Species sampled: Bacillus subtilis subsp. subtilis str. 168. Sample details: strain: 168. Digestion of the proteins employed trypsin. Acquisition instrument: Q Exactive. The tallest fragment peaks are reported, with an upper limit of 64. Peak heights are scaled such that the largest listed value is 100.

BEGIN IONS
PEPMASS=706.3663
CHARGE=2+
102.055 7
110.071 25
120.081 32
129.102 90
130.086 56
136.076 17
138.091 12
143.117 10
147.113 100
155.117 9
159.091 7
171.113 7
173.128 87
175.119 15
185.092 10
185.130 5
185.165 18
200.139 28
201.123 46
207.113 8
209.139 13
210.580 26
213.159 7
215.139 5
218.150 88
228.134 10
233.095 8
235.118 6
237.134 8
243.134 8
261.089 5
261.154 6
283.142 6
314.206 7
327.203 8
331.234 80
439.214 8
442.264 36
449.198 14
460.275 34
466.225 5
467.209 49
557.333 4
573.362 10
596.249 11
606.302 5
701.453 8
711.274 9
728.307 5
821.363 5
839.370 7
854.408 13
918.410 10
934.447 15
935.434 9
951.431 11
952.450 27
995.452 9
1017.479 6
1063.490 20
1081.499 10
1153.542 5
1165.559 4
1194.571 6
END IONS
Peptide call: SLLEEDKIELAK with an aluminium ion in place of three protons (+23.958 Da); the site is not settled
Probability: 90%
Taxon: Bacillus subtilis
Observed mass: 1410.718 Da
Annotated peaks: 147.113 [y1], 218.150 [y2], 331.234 [y3], 460.275 [y4], 573.362 [y5], 701.453 [y6], 606.302 [y10 2+], 201.123 [b2], 314.206 [b3], 467.209 [b4], 596.249 [b5], 711.274 [b6], 839.370 [b7], 952.450 [b8], 1081.499 [b9], 1194.571 [b10], 129.102 [y1-H2O], 130.086 [y1-NH3], 200.139 [y2-H2O], 442.264 [y4-H2O], 449.198 [b4-H2O], 821.363 [b7-H2O], 934.447 [b8-H2O], 935.434 [b8-NH3], 1063.490 [b9-H2O], 173.128 [a2], 439.214 [a4], 185.130 [int LA], 215.139 [int IE-CO], 243.134 [int IE], 102.055 [immonium E]